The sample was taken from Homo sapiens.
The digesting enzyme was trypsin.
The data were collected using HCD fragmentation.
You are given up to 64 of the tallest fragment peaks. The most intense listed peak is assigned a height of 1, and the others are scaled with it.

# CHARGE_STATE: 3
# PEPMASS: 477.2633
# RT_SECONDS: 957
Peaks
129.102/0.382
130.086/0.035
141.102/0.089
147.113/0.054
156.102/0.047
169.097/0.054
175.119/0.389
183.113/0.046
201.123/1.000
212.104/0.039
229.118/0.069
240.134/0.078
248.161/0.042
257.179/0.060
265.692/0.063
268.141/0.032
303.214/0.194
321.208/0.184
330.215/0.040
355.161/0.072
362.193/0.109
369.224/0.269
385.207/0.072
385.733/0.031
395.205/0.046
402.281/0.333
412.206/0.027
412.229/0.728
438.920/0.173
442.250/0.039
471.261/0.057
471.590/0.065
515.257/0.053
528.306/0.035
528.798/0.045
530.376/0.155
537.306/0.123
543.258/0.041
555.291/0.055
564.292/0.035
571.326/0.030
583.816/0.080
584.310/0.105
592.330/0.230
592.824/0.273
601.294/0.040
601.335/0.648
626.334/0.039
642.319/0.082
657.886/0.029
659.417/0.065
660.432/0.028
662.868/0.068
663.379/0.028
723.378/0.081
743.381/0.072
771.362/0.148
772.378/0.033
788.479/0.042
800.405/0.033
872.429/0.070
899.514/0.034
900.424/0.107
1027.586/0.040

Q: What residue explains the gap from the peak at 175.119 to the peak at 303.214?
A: The match is lysine (K): gap 128.095, residue mass 128.095.

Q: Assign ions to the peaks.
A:
m/z 175.12: y1 +R
m/z 303.21: y2 +K
m/z 402.28: y3 +V
m/z 530.38: y4 +K
m/z 265.69: y4^2
m/z 659.42: y5 +E
m/z 330.22: y5^2
m/z 537.31: y8^2 +REE
m/z 601.34: y9^2 +Q
m/z 438.92: y10^3 +I
m/z 229.12: b2 +DI
m/z 642.32: b5 +QRE
m/z 771.36: b6 +E
m/z 564.29: b9^2 +EKV
m/z 257.18: y4-NH3^2
m/z 321.21: y5-H2O^2
m/z 385.73: y6-H2O^2
m/z 528.31: y8-H2O^2
m/z 528.80: y8-NH3^2
m/z 592.33: y9-H2O^2
m/z 592.82: y9-NH3^2
m/z 201.12: a2
m/z 471.26: precursor-H2O^3
m/z 471.59: precursor-NH3^3

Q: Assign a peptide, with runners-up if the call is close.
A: DIQREEEKVKR (very strong)